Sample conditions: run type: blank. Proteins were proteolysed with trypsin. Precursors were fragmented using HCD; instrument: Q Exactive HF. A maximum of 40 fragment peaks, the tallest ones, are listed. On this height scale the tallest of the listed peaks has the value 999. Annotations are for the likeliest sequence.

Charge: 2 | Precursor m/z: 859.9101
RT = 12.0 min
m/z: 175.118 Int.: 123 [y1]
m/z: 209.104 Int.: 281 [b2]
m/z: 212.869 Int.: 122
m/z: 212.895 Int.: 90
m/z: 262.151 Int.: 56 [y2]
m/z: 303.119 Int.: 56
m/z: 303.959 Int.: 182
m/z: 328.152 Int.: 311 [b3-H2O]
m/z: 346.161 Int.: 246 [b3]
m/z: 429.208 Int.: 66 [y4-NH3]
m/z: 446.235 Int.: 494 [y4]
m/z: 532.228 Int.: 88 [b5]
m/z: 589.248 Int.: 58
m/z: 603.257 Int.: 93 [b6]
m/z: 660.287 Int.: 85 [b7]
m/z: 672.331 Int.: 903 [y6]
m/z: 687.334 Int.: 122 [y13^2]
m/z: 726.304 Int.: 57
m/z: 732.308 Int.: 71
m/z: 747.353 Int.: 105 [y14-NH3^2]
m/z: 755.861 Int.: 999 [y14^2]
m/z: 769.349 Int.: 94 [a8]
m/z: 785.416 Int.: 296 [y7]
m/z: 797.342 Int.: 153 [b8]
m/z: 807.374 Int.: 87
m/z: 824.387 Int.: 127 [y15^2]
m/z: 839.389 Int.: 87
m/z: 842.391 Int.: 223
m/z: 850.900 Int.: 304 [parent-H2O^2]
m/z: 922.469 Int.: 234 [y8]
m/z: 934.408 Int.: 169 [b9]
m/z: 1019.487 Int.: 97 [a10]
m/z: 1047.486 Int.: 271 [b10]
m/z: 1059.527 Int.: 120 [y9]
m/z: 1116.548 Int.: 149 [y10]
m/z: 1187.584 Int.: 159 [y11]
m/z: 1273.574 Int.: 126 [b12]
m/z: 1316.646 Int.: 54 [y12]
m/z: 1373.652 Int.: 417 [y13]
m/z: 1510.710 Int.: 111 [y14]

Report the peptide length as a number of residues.
16 residues.

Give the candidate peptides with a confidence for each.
{"AHHGEAGHHLPEPSSR": 0.99}

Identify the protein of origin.
Stanniocalcin-2 (STC2, O76061), residues 237 to 252.